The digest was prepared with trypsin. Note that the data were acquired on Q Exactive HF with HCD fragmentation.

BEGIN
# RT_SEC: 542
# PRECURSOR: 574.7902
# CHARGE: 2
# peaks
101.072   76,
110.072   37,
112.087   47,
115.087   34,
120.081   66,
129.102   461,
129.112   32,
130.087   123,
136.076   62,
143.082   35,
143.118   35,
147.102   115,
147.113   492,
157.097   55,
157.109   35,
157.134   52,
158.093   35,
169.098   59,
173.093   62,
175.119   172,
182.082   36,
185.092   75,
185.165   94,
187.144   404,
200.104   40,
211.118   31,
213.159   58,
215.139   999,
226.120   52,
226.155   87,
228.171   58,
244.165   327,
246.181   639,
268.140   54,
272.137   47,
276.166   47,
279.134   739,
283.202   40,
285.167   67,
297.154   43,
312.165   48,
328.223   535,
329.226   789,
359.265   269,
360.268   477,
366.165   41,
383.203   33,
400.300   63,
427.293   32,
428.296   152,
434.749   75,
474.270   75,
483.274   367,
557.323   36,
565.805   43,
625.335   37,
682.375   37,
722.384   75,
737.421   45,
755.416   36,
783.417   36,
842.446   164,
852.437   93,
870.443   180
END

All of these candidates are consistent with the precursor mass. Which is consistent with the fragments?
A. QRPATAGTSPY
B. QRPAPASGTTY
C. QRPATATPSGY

A.

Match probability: 0.99
Ions assigned: y2 279.134 | b9 870.443 | a9 842.446 | b9-H2O 852.437 | a1 101.072 | b2 285.167 | imm(Y) 136.076 | b2-NH3 268.140 | imm(R-NH3) 112.087 | y3 366.165 | b6 625.335 | b7 682.375 | y1 182.082 | b8 783.417 | a8 755.416 | b8-H2O++ 383.203 | imm(R) 129.112